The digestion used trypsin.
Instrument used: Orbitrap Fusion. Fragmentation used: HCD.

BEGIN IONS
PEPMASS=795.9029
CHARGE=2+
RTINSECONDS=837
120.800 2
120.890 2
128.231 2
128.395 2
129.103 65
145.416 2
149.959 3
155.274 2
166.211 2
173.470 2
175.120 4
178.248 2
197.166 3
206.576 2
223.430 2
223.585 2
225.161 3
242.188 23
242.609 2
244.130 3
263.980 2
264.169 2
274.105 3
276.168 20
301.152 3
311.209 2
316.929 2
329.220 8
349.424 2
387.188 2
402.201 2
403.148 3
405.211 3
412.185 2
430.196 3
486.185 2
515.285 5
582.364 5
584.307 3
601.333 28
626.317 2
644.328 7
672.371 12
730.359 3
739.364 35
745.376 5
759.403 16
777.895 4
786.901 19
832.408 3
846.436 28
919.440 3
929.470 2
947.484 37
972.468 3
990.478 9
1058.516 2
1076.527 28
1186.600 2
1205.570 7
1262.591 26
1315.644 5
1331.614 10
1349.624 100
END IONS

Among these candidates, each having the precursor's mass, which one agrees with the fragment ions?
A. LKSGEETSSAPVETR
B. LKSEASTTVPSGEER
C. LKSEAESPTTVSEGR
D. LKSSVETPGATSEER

A: LKSGEETSSAPVETR.

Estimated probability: 99%
Fragment annotation:
y1	175.120
b2-NH3	225.161
b2	242.188
int(SGE)	274.105
y2	276.168
b3-H2O	311.209
b3	329.220
int(KSGE)	402.201
int(SGEE)	403.148
y3	405.211
b5	515.285
y5-NH3	584.307
y5	601.333
b6-H2O	626.317
b6	644.328
y6	672.371
y14-H2O(2+)	730.359
y14(2+)	739.364
b7	745.376
y7	759.403
p-H2O(2+)	786.901
b8	832.408
y8	846.436
b9	919.440
y9-H2O	929.470
y9	947.484
b10-H2O	972.468
b10	990.478
y10-H2O	1058.516
y10	1076.527
b12	1186.600
y11	1205.570
y12	1262.591
b13	1315.644
y13-H2O	1331.614
y13	1349.624